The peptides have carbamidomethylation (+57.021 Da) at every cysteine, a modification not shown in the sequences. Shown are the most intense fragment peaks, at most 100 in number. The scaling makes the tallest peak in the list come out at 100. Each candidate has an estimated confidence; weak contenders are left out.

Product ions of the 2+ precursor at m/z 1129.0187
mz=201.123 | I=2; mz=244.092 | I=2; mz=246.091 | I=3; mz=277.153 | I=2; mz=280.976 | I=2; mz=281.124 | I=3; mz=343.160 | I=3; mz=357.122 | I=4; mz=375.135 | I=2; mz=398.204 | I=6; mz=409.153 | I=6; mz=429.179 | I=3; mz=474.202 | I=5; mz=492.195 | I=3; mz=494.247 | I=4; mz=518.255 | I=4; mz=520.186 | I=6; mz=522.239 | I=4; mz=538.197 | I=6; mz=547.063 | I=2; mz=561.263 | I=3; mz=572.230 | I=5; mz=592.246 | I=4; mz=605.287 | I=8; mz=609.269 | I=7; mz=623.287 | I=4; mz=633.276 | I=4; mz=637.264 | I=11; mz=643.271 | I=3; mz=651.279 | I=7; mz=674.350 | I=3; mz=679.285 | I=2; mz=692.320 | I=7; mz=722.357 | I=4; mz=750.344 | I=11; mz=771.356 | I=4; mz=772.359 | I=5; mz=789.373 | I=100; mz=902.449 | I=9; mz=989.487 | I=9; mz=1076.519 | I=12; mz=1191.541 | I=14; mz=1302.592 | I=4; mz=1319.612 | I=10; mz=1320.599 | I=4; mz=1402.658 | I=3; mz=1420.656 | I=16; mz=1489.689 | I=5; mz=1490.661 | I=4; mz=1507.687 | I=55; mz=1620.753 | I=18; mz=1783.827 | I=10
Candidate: VEGGMYISTQDSSLPSSGNEAK 99%
PTMs: none
Elemental formula: C93H149N25O38S
Error: +0.5 ppm
Bonds covered: 14 of 21
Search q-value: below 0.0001
Organism: Aquifex aeolicus
Matched peaks: 201.123 = a2, 244.092 = internal QD, 246.091 = internal GGM, 277.153 = internal YI, 343.160 = b4, 375.135 = internal EGGM, 409.153 = internal GGMY, 474.202 = b5, 518.255 = y5, 572.230 = internal PSSGNE, 605.287 = y6, 609.269 = a6, 637.264 = b6, 692.320 = y7, 722.357 = a7, 750.344 = b7, 771.356 = y8-H2O, 789.373 = y8, 902.449 = y9, 989.487 = y10, 1076.519 = y11, 1191.541 = y12, 1302.592 = y13-NH3, 1319.612 = y13, 1402.658 = y14-H2O, 1420.656 = y14, 1489.689 = y15-H2O, 1490.661 = y15-NH3, 1507.687 = y15, 1620.753 = y16, 1783.827 = y17

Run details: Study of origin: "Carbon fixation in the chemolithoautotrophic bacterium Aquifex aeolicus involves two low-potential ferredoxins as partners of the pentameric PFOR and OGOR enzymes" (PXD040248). Sample source (organism): Aquifex aeolicus. The sample: strain: VF5; material: cells; medium: SME mineral medium with thiosulfate under H2/CO2; time: late exponential phase; extract: total protein extract (5% SDS), S-Trap digestion. The peptides result from digestion with trypsin. The spectra come from Q Exactive, and fragmentation was by HCD.